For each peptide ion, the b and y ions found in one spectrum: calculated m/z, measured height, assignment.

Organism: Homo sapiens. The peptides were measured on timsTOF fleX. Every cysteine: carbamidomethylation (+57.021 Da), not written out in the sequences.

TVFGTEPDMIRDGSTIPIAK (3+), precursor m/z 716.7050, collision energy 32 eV
348.192,23.4 (b3)
405.213,18.7 (b4)
428.287,25.5 (y4)
506.261,14.0 (b5)
529.304,22.4 (y10^2+)
624.308,33.3 (b11^2+)
635.304,10.0 (b6)
651.366,8.1 (y12^2+)
710.332,35.5 (b13^2+)
757.406,36.1 (y14^2+)
786.472,29.3 (y8)
821.927,50.5 (y15^2+)
872.451,35.5 (y16^2+)
900.962,53.3 (y17^2+)
901.499,29.6 (y9)
965.983,28.7 (b18^2+)
974.496,100.0 (y18^2+)

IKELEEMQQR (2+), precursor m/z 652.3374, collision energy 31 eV
371.229,10.2 (b3)
484.313,99.0 (b4)
562.277,94.9 (y4)
691.319,100.0 (y5)
742.398,78.6 (b6)
820.362,58.2 (y6)
933.446,63.3 (y7)
1062.488,37.7 (y8)

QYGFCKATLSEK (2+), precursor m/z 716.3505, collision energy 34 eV
349.151,62.1 (b3)
363.187,62.1 (y3)
476.271,54.3 (y4)
496.219,100.0 (b4)
648.356,61.2 (y6)
776.451,62.1 (y7)
936.482,75.0 (y8)
1083.550,22.4 (y9)
1303.635,75.0 (y11)